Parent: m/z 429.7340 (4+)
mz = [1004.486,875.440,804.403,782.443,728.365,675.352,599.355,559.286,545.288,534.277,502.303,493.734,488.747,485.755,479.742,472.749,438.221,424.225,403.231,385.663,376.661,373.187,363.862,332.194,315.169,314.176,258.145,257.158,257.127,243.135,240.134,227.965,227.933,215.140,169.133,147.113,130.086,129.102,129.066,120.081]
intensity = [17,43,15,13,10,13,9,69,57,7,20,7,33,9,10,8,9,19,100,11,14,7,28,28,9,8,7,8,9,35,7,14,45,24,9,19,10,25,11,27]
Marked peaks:
y1 +K 147.11
y3 +GQ 332.19
y4 +A 403.23
y5 +V 502.30
y6 +P 599.36
b2 +IE 243.14
b3 +A 314.18
b9++ 485.76
b10++ +F 559.29
b10+++ 373.19
y1-H2O 129.10
y1-NH3 130.09
y2-NH3 258.15
y3-NH3 315.17
a2 215.14
AG internal 129.07
AGQ internal 257.13
imm(F) 120.08
Likeliest peptide: IEAEKGRDAFPVAGQK - secure, 99%
Modifications: none
Matched intensity: 52%
Backbone bonds with an ion: 8 of 15
Stretches of unproven order: I1-E2, E4-A9, G14-Q15

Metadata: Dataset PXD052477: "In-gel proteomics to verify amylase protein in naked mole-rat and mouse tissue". The study covers Mus musculus and Heterocephalus glaber. The sample: extract: in-gel tryptic digest. Protease for the digest: trypsin. These are HCD spectra acquired on Orbitrap Exploris 480.